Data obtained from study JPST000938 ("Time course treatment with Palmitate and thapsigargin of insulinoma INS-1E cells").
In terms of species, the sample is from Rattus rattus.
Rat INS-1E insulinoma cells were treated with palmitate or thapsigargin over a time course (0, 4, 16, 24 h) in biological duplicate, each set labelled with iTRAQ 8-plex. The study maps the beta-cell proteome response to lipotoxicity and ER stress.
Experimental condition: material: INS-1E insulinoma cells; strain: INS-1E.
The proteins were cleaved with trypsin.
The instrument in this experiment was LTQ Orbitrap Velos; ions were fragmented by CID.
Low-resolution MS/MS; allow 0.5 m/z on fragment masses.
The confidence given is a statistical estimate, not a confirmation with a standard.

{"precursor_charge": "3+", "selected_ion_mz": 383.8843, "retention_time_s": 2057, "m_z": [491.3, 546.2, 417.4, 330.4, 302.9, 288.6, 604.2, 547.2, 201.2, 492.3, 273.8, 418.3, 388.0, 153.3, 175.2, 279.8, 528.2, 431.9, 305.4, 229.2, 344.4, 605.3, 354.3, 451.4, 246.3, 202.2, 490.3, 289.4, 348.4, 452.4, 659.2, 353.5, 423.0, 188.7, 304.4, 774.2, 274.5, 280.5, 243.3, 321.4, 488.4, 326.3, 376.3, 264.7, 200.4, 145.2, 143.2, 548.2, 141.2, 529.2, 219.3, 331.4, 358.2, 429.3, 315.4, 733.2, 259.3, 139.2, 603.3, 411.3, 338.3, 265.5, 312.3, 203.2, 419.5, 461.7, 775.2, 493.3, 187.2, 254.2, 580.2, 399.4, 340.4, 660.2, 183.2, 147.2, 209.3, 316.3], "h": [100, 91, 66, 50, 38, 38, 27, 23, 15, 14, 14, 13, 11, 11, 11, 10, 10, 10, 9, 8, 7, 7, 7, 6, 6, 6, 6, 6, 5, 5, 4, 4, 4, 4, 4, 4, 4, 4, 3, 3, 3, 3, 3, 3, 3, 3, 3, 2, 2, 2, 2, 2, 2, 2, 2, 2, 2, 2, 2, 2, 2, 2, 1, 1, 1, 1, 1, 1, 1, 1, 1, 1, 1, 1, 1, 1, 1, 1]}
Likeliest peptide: (itraq8)-ADIEEIR
Assignment confidence: good
Runners-up: (itraq8)-ADLEEIR, speculative
The I/L forms fit the peaks equally well.
PTMs: an iTRAQ 8-plex tag on the N-terminus
Monoisotopic mass: 1148.6344 Da
Error: -2.9 ppm
Share of listed intensity explained: 67%
Backbone bonds with an ion: 6 of 6
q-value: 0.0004
Observed mass: 1148.631 Da
Marked peaks (first sequence): 175.2 y1, 417.4 y3, 546.2 y4, 273.8 y4(2+), 330.4 y5(2+), 388.0 y6(2+), 376.3 b1, 491.3 b2, 604.2 b3, 302.9 b3(2+), 431.9 b5(2+), 488.4 b6(2+), 528.2 y4-H2O, 418.3 y3 M+1, 492.3 b2 M+1, 529.2 y4-H2O M+1, 547.2 y4 M+1, 605.3 b3 M+1